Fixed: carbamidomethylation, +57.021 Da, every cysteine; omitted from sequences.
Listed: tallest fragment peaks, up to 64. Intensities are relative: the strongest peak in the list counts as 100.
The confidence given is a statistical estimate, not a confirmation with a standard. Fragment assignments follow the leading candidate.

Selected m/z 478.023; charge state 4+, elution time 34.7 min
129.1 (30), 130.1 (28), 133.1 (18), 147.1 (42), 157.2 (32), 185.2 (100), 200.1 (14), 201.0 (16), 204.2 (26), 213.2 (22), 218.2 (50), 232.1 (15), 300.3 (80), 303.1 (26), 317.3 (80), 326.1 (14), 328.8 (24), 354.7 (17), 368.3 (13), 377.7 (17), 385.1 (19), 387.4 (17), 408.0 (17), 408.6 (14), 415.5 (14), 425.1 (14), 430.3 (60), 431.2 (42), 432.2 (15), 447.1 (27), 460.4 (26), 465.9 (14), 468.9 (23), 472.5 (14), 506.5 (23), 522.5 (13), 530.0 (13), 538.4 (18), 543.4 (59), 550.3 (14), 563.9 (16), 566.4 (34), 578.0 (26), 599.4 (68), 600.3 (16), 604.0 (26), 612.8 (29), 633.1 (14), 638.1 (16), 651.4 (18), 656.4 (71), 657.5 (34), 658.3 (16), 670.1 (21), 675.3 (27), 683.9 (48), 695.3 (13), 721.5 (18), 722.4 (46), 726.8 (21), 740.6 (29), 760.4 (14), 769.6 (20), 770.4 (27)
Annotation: 129.1 = y_1-H2O | 147.1 = y_1 | 185.2 = a_2 | 213.2 = b_2 | 218.2 = y_2 | 317.3 = y_3 | 430.3 = y_4 | 543.4 = y_5 | 566.4 = y_15(3+) or b_10-H2O(2+) | 599.4 = y_16(3+) | 604.0 = b_11(2+) | 683.9 = b_12(2+) | 740.6 = b_13(2+) | 760.4 = y_7
Peptide call: LVHRLDKDTAGCLIVAK
Conf.: very strong, 99%
Modifications: only the fixed ones | Molecular formula: C83H145N25O24S | Theoretical neutral mass: 1908.0615 Da | Bond coverage: 9 of 16 | Measured neutral mass: 1908.063 Da | Order not fixed by the main ion series: H3-A10

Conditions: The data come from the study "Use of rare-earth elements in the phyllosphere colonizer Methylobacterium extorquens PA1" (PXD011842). The sample analysed here came from Methylorubrum extorquens PA1. The sample: strain: PA1; material: bacterial cells. Peptides were generated by digestion with trypsin. These are HCD spectra acquired on Orbitrap Fusion. Fragment tolerance: 0.5 m/z.